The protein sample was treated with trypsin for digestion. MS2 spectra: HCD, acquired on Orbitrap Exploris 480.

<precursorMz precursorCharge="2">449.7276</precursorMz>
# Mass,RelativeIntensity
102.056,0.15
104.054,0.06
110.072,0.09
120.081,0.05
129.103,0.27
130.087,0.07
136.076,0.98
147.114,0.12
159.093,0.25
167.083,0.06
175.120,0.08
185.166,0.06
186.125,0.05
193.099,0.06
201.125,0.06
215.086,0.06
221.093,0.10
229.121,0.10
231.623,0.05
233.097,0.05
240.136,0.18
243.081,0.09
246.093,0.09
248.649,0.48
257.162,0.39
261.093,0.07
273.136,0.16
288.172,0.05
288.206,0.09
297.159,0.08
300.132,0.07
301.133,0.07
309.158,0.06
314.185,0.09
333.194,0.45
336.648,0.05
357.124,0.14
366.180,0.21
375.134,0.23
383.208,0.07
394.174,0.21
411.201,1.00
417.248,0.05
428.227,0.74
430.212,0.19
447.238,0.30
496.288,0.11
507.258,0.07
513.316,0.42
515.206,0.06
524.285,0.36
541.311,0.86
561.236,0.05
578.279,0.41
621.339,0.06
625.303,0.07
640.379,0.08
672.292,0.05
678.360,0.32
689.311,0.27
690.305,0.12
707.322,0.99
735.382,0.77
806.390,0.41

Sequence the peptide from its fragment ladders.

Precursor at m/z 449.7276 and 2+, hence neutral mass 897.441 Da.

The y series is read from the C-terminus and starts from water plus a proton (19.018):
y1 175.120: +156.102 = R
y2 288.206: +113.086 = L/I
y3 417.248: +129.042 = E
y5 621.339: +204.091 = a gap that fits F + G (order open)
y6 678.360: +57.021 = G
y7 735.382: +57.022 = G
Subtract the last y ion from the whole peptide (MH+): 163.07 = Y

What the steps support is YGG[204.091 Da]ELR; they leave the rest open. Any L could be I.

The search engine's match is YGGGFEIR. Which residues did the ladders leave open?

GF accounts for the 204.091 gap (calc. 204.090).
Calculated mass 897.434 Da; observed 897.441 Da.

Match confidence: secure, 99%
Fragment assignments: y1 175.120, y2 288.206, y3 417.248, y5 621.339, y6 678.360, y7 735.382, b2 221.093, a2 193.099, immonium E 102.056, immonium F 120.081, immonium Y 136.076
Probable co-eluting peptide: KGQNIVEMNWK/3 at m/z 449.57, with y1 147.114, b2 186.125, b3 314.185, y2 333.194, b4 428.227, y3 447.238, b5 541.311, y4 578.279, b6 640.379, y5 707.322, y6 806.390